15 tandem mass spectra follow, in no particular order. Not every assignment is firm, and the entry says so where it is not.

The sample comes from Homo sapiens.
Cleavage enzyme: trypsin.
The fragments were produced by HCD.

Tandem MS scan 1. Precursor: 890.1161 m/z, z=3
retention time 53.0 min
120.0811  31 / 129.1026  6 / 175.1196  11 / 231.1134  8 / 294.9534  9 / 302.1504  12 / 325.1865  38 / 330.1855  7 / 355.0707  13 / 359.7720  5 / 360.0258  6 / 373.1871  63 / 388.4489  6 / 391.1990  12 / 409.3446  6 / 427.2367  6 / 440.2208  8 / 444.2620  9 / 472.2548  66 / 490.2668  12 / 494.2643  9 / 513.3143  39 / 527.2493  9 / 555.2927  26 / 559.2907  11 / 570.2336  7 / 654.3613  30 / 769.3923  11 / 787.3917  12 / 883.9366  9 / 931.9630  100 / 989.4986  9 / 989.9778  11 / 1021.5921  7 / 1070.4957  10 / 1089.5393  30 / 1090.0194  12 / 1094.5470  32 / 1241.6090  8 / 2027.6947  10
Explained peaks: y_1 +R = 175.12, y_4 +PQL = 513.31, y_9 = 1094.55, y_10 +F = 1241.61, y_16(2+) = 931.96, y_19(2+) +SLD = 1089.54, b_4 = 391.20, b_5 +V = 490.27, b_4-H2O = 373.19, b_5-H2O = 472.25, b_6-H2O = 559.29, b_8-H2O = 787.39, internal PGPLE = 494.26, imm(F) = 120.08
Proposed sequence: AAFTVSLDPGPLEQFPHSMEPQLR via the M+1 peak (probable)
Precursor neutral mass: 2667.326 Da (M+1 peak)
Residues whose order the peaks leave open: A1-T4, S6-D8, P9-Q14, P16-E20, P21-L23

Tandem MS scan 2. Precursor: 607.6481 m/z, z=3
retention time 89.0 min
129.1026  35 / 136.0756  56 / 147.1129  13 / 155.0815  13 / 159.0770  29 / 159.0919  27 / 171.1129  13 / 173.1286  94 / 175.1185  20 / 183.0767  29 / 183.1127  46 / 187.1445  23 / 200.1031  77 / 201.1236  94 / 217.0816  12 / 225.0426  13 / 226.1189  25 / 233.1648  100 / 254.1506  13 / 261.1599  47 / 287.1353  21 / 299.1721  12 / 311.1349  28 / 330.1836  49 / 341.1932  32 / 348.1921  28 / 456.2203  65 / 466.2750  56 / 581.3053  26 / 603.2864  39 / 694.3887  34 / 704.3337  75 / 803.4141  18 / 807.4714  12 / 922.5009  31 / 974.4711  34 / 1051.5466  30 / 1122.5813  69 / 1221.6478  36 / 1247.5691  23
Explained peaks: y_1 +R = 175.12, y_3 +KY = 466.28, y_4 +D = 581.31, y_5 +L = 694.39, y_6 +I = 807.47, y_7 +D = 922.50, y_8 +E = 1051.55, y_9 +A = 1122.58, y_10 +V = 1221.65, b_2 +LS = 201.12, b_2-H2O = 183.11, b_3-H2O = 254.15, a_2 = 173.13, internal SA = 159.08, internal VA = 171.11, internal AQ = 200.10, internal AQV = 299.17, imm(Y) = 136.08
Proposed sequence: LSAQ[+0.9840]AQVAEDILDKYR (unlikely) / LSAQAQ[+0.9840]VAEDILDKYR (unlikely) / LSAQAQVAEDILDKYR via the M+1 peak (unlikely)
Precursor neutral mass: 1819.922 Da

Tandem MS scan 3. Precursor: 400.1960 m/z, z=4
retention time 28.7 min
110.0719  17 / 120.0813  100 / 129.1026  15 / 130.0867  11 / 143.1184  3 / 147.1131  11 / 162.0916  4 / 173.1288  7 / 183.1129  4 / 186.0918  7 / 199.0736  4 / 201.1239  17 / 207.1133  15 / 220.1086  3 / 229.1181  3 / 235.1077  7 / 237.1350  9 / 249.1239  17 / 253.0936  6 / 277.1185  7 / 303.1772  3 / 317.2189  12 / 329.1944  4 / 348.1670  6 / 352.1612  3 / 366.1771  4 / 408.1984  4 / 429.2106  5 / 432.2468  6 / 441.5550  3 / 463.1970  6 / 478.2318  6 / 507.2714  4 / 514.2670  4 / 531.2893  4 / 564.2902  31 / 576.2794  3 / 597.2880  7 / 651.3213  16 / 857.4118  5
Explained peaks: y_1 +K = 147.11, y_3 +GL = 317.22, y_4 +N[+0.9840] = 432.25, y_8 = 857.41, y_8(2+) = 429.21, y_11(3+) +HDI = 408.20, b_2 +FE = 277.12, y_1-H2O = 129.10, y_1-NH3 = 130.09, a_2 = 249.12, internal IS-CO = 173.13, internal IS-H2O = 183.11, internal IS = 201.12, internal EV = 229.12, internal VH = 237.14, internal HD = 253.09, internal EVH-H2O = 348.17, internal VHD = 352.16, internal EVH = 366.18, imm(H) = 110.07, imm(F) = 120.08
Proposed sequence: FEVHDISSNHN[+0.9840]GLK (probable)
Precursor neutral mass: 1596.755 Da
Residues whose order the peaks leave open: F1-E2, H4-I6, S7-H10, G12-L13

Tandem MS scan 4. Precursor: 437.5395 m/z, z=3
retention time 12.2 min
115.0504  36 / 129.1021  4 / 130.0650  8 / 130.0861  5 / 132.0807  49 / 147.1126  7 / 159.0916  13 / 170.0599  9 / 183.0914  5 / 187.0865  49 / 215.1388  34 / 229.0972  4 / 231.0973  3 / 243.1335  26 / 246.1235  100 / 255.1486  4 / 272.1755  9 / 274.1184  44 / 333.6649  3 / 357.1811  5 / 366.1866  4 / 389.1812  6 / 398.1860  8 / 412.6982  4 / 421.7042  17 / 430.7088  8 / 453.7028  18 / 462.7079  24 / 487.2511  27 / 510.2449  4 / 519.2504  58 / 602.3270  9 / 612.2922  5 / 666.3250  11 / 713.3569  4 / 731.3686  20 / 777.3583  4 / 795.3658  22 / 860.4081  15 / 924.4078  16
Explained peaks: y_1 +K = 147.11, y_5 = 666.33, y_5(2+) = 333.66, y_6 +E = 795.37, y_6(2+) = 398.19, y_7 +E = 924.41, y_7(2+) = 462.71, y_8(2+) +I = 519.25, y_9(2+) +W = 612.29, b_2 +SW = 274.12, y_1-H2O = 129.10, y_1-NH3 = 130.09, y_5-CH4SO = 602.33, y_6-CH4SO = 731.37, y_6-H2O = 777.36, y_6-CH4SO(2+) = 366.19, y_6-H2O(2+) = 389.18, y_7-CH4SO = 860.41, y_7-CH4SO(2+) = 430.71, y_7-H2O(2+) = 453.70, y_8-CH4SO(2+) = 487.25, y_8-H2O(2+) = 510.24, a_2 = 246.12, internal IE-CO = 215.14, internal ET = 231.10, internal IE = 243.13, imm(W) = 159.09
Proposed sequence: SWIEETM[+15.9949]RDK (confident)
Precursor neutral mass: 1309.597 Da
Residues whose order the peaks leave open: T6-D9

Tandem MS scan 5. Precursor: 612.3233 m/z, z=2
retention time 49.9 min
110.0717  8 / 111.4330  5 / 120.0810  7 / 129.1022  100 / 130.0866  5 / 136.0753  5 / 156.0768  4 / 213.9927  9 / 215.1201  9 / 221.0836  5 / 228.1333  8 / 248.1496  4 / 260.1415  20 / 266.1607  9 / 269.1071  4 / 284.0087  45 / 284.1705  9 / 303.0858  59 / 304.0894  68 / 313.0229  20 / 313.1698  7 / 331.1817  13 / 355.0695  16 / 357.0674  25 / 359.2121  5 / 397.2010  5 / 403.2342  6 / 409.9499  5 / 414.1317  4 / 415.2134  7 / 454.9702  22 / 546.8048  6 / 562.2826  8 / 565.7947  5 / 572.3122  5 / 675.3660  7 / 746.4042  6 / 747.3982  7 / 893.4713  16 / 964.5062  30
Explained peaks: y_2 +HK = 284.17, y_3 +M = 415.21, y_4 +F = 562.28, y_5 +L = 675.37, y_6 +A = 746.40, y_7 +F = 893.47, y_8 +A = 964.51, y_9(2+) +K = 546.80, b_2 +MK = 260.14, b_3 +A = 331.18, y_1-H2O = 129.10, y_1-NH3 = 130.09, y_2-H2O = 266.16, y_3-H2O = 397.20, b_3-H2O = 313.17, internal AFAL = 403.23, imm(H) = 110.07, imm(F) = 120.08
Proposed sequence: MKAFALFMHK (confident)
Precursor neutral mass: 1222.632 Da
Residues whose order the peaks leave open: H9-K10

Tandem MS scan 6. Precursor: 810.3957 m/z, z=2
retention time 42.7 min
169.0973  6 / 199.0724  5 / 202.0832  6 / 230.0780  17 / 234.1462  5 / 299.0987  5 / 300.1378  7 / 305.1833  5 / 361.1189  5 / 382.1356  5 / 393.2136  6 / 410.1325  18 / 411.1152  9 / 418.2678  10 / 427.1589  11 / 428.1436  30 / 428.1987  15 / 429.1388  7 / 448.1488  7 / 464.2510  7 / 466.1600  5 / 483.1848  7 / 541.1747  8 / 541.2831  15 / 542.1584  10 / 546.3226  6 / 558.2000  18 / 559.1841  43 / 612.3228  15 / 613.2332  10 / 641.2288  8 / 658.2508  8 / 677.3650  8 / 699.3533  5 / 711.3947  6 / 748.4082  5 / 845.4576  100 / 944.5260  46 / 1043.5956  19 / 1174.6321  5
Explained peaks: y_2 +SK = 234.15, y_3 +A = 305.18, y_4 +L = 418.27, y_5 +Q = 546.32, y_6 +M = 677.37, y_7 +A = 748.41, y_8 +P = 845.46, y_9 +V = 944.53, y_10 +V = 1043.60, y_11 +M = 1174.63, y_9-NH3(2+) = 464.25, b_2-H2O = 199.07, b_4-H2O = 428.14, b_5-H2O = 559.18, b_6-H2O = 658.25, internal PA = 169.10, internal N[+0.9840]N-CO = 202.08, internal N[+0.9840]N = 230.08, internal PAM = 300.14, internal N[+0.9840]NM = 361.12, internal PAMQ = 428.20, internal SN[+0.9840]NM = 448.15, internal PAMQL = 541.28, internal PAMQLA = 612.32
Proposed sequence: ESN[+0.9840]NMVVPAMQLASK (possible) / ESNN[+0.9840]MVVPAMQLASK (unlikely) / ESNNMVVPAMQLASK via the M+1 peak (unlikely)
Precursor neutral mass: 1618.777 Da

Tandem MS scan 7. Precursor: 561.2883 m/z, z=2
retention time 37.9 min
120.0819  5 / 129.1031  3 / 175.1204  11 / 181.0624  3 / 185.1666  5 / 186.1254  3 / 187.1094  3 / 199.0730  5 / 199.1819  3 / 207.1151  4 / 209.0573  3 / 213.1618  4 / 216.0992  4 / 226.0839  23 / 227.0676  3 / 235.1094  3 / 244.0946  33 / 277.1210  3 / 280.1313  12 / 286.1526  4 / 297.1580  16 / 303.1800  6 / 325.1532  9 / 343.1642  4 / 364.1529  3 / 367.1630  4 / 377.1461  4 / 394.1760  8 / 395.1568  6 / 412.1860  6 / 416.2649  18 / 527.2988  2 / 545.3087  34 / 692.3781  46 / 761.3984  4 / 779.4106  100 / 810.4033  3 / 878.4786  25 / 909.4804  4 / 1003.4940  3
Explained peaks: y_1 +R = 175.12, y_2 +Q = 303.18, y_3 +L = 416.26, y_4 +E = 545.31, y_5 +F = 692.38, y_6 +S = 779.41, y_7 +V = 878.48, b_2 +EN = 244.09, b_3 +V = 343.16, y_2-NH3 = 286.15, y_4-H2O = 527.30, y_6-H2O = 761.40, b_2-H2O = 226.08, b_2-NH3 = 227.07, b_3-H2O = 325.15, b_4-H2O = 412.19, a_2 = 216.10, internal VS = 187.11, internal SF-CO = 207.12, internal SF = 235.11, internal FE = 277.12, internal SFE = 364.15, imm(F) = 120.08
Proposed sequence: ENVSFELQR (confident)
Precursor neutral mass: 1120.562 Da
Residues whose order the peaks leave open: E1-N2

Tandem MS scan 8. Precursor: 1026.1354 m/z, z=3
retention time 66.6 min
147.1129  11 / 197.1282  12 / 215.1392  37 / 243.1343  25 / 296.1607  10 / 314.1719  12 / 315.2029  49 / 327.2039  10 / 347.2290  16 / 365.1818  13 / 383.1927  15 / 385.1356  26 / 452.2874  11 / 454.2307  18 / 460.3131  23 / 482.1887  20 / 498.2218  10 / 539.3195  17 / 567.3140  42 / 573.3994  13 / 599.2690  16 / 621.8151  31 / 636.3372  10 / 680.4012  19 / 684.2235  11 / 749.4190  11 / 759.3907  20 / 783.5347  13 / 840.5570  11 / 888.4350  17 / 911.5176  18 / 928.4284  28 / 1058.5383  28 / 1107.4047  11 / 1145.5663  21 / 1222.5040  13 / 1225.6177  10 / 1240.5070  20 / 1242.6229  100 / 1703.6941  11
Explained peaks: y_1 +K = 147.11, y_3 +PA = 315.20, y_7 = 759.39, y_8 +E = 888.44, y_10 +GI = 1058.54, y_11 +S = 1145.57, y_12 +P = 1242.62, y_12(2+) = 621.82, b_2 +EL = 243.13, b_3 +A = 314.17, b_13 = 1240.51, b_3-H2O = 296.16, b_4-H2O = 383.19, b_13-H2O = 1222.50, b_18-H2O = 1703.69, a_2 = 215.14, internal DDGP = 385.14, internal PPGDD = 482.19, internal PGDDL = 498.22, internal PSGIED = 599.27
Proposed sequence: ELASVN[+0.9840]GHSGDDGPPGDDLPSGIEDITDPAK (probable)
Precursor neutral mass: 3075.384 Da
Residues whose order the peaks leave open: E1-L2, S4-G13, P14-L19, G22-I23, D25-D28, P29-A30

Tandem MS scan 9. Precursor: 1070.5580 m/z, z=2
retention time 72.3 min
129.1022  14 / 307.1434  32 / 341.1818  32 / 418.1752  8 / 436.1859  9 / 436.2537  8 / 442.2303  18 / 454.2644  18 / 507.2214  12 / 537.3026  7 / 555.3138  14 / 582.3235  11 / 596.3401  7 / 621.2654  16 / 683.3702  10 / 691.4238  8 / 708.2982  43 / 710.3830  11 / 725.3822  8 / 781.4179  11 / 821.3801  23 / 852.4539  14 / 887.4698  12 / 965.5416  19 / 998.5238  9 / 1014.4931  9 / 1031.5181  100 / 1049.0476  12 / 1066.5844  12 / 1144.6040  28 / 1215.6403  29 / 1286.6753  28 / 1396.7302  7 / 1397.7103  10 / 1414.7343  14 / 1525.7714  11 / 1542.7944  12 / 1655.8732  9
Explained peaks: y_2 +C[+57.0215]K = 307.14, y_3 +E = 436.19, y_4 +A = 507.22, y_5 +N = 621.27, y_6 +S = 708.30, y_7 +L = 821.38, y_9 +PL = 1031.52, y_10 +L = 1144.60, y_11 +A = 1215.64, y_12 +A = 1286.68, y_13 +Q = 1414.73, y_14 +Q = 1542.79, y_15 +L = 1655.87, y_18(2+) +PDK = 998.52, y_1-H2O = 129.10, y_3-H2O = 418.18, y_9-NH3 = 1014.49, y_13-H2O = 1396.73, y_13-NH3 = 1397.71, y_14-NH3 = 1525.77, internal PDK = 341.18, internal PDKL = 454.26, internal PDKLQ = 582.32, internal PLLSNA = 596.34, internal PDKLQQ = 710.38
Proposed sequence: [+43.0058]-TPDKLQQAALPLLSNAEC[+57.0215]K (confident)
Precursor neutral mass: 2139.101 Da
Residues whose order the peaks leave open: P2-K4, P11-L12, C18-K19

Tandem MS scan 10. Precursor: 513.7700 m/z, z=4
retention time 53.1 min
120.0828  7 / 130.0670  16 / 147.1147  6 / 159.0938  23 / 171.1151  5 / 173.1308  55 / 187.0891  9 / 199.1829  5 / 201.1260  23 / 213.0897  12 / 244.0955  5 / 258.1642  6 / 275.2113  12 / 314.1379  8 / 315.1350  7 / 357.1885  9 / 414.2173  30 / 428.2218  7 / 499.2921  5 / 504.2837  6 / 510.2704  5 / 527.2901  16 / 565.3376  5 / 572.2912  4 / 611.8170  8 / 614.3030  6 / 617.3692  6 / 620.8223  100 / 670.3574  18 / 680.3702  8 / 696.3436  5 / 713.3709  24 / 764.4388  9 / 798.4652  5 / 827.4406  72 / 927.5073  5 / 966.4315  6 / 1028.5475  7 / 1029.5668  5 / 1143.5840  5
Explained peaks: y_1 +K = 147.11, y_2 +K = 275.21, y_4 +ND = 504.28, y_5 +L = 617.37, y_6 +F = 764.44, y_7 +Y = 927.51, y_8 +T = 1028.55, y_9 +D = 1143.58, y_9(2+) = 572.29, y_10(2+) +P = 620.82, y_10(3+) = 414.22, y_11(2+) +V = 670.36, b_2 +VA = 171.12, b_5 +DQL = 527.29, b_6 +W = 713.37, y_10-H2O(2+) = 611.82, b_6-NH3 = 696.34, a_5 = 499.29, internal PD = 213.09, internal DQ = 244.10, internal PDT = 314.14, internal ADQ = 315.14, internal ADQL = 428.22, imm(F) = 120.08, imm(W) = 159.09
Proposed sequence: VADQLWVPDTYFLNDKK (confident)
Precursor neutral mass: 2051.051 Da
Residues whose order the peaks leave open: V1-A2, D3-L5, N14-D15

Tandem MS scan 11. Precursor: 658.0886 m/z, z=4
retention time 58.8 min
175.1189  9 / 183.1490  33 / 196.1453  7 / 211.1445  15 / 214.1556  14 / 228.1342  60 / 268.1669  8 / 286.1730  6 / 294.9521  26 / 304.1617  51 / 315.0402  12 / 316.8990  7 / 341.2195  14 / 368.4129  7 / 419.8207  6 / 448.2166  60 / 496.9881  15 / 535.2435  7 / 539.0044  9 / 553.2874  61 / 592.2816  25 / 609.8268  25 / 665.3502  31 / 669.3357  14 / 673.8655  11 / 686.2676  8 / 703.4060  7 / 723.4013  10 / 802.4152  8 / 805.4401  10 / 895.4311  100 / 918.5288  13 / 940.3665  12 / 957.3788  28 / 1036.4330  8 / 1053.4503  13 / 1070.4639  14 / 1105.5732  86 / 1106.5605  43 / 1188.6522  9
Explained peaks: y_1 +R = 175.12, y_2 +E = 304.16, y_5 +HID = 669.34, y_7 +PE = 895.43, y_7(2+) = 448.22, y_9 +PL = 1105.57, y_9(2+) = 553.29, y_10(2+) +L = 609.83, y_11(2+) +Q = 673.87, y_12(2+) +V = 723.40, b_2 +LN = 228.13, b_6 = 686.27, b_9 +VDG = 957.38, b_10 +L = 1070.46, y_11-NH3(2+) = 665.35, b_9-NH3 = 940.37, b_10-NH3 = 1053.45, internal LP-CO = 183.15, internal LP = 211.14, internal LVQ = 341.22
Proposed sequence: LNNDDNVDGLLVQLPLPEHIDER via the M+1 peak (probable)
Precursor neutral mass: 2628.325 Da (M+1 peak)
Residues whose order the peaks leave open: L1-N2, N3-N6, V7-G9, P15-L16, P17-E18, H19-D21

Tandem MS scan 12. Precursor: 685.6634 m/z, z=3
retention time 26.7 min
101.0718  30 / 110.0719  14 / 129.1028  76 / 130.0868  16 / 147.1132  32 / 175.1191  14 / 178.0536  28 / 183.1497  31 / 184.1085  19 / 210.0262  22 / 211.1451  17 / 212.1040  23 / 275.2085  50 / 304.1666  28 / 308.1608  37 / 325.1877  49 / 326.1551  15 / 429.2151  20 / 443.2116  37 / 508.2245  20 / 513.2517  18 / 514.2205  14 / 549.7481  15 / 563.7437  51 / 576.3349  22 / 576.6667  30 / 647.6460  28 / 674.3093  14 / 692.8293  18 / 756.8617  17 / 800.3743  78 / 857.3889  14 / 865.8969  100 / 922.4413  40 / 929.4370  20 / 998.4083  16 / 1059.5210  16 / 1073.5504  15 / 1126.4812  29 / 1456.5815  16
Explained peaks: y_1 +K = 147.11, y_2 +K = 275.21, y_11(2+) = 692.83, y_12(2+) +Q = 756.86, y_13(2+) +S = 800.37, y_14(2+) +M = 865.90, y_15(2+) +I = 922.44, y_16(3+) +P = 647.65, b_2 +NP = 212.10, b_3 +I = 325.19, y_1-H2O = 129.10, y_1-NH3 = 130.09, y_14-NH3(2+) = 857.39, b_3-NH3 = 308.16, a_2 = 184.11, internal PI-CO = 183.15, internal PI = 211.15, internal PIMS = 429.22, imm(Q) = 101.07
Proposed sequence: NPIMSQC[+57.0215]FDRSELSDKK (probable)
Precursor neutral mass: 2053.968 Da
Residues whose order the peaks leave open: C7-D15

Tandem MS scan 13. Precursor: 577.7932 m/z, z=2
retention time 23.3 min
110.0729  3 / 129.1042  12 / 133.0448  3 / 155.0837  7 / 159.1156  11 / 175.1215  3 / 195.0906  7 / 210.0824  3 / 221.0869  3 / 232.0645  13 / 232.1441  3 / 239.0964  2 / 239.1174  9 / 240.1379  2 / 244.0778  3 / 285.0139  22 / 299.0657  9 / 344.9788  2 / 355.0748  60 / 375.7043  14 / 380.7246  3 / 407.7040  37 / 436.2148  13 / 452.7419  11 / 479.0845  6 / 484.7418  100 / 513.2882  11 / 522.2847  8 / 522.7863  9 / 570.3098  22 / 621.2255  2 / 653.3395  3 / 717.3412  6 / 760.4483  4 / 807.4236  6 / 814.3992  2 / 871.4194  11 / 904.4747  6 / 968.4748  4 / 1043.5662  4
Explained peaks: no assignments
Proposed sequence: GEPGPM[+15.9949]GIPGVK (possible)
Precursor neutral mass: 1153.572 Da

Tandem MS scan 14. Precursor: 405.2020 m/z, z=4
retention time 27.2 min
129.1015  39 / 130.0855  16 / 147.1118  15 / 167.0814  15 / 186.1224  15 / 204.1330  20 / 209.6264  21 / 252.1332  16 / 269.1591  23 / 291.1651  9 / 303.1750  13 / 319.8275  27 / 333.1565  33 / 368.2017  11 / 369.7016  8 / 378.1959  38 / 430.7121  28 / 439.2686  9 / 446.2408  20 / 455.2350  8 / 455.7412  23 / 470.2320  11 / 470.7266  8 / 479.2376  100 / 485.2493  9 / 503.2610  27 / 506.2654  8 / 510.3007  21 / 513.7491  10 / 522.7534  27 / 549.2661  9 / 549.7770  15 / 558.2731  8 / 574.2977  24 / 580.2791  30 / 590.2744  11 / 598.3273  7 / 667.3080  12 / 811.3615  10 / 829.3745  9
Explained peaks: y_1 +K = 147.11, y_2 +G = 204.13, y_3 +S = 291.17, y_4 +S = 378.20, y_6 +PD = 590.27, y_8(2+) +NR = 430.71, y_9(2+) +P = 479.24, y_9(3+) = 319.83, y_10(2+) +S = 522.75, y_11(2+) +A = 558.27, b_2 +KG = 186.12, b_3 +M[+15.9949] = 333.16, b_3(2+) = 167.08, b_4 +L = 446.24, b_5 +G = 503.26, b_5(2+) = 252.13, b_6 +A = 574.30, y_1-H2O = 129.10, y_1-NH3 = 130.09, y_9-H2O(2+) = 470.23, y_9-NH3(2+) = 470.73, y_10-H2O(2+) = 513.75, y_11-H2O(2+) = 549.27, b_3-CH4SO = 269.16, b_5-H2O = 485.25, b_6-CH4SO = 510.30, internal PNR = 368.20, internal SPNR = 455.24, internal PNRPD = 580.28, internal PNRPDS = 667.31
Proposed sequence: KGM[+15.9949]LGASPNRPDSSGK (confident)
Precursor neutral mass: 1616.779 Da
Residues whose order the peaks leave open: K1-G2, N9-R10, P11-D12

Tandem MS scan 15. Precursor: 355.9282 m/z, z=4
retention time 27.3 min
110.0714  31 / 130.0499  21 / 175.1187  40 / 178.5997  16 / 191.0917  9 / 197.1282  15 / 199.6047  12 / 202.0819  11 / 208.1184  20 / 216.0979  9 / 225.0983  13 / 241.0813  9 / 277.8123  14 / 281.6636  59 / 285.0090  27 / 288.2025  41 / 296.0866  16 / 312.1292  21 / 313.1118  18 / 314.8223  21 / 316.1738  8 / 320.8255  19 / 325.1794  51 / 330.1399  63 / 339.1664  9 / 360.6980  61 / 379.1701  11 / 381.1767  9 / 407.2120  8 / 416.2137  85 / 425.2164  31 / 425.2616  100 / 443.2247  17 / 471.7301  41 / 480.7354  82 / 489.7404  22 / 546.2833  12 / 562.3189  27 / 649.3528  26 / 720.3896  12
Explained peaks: y_1 +R = 175.12, y_2 +L = 288.20, y_3 +H = 425.26, y_4 +H = 562.32, y_4(2+) = 281.66, y_5 +S = 649.35, y_5(2+) = 325.18, y_6 +A = 720.39, y_6(2+) = 360.70, y_7(2+) +Q[+0.9840] = 425.22, y_8(2+) +E = 489.74, y_9(2+) +I = 546.28, y_10(3+) +Q = 407.21, b_2 +NS = 202.08, b_3 +Q = 330.14, b_4 +I = 443.22, y_5-H2O(2+) = 316.17, y_7-H2O(2+) = 416.21, y_8-H2O(2+) = 480.74, b_3-H2O = 312.13, b_3-NH3 = 313.11, internal SQ = 216.10, internal SH = 225.10, imm(H) = 110.07
Proposed sequence: NSQIEQ[+0.9840]ASHHLR (confident)
Precursor neutral mass: 1419.684 Da
Residues whose order the peaks leave open: N1-S2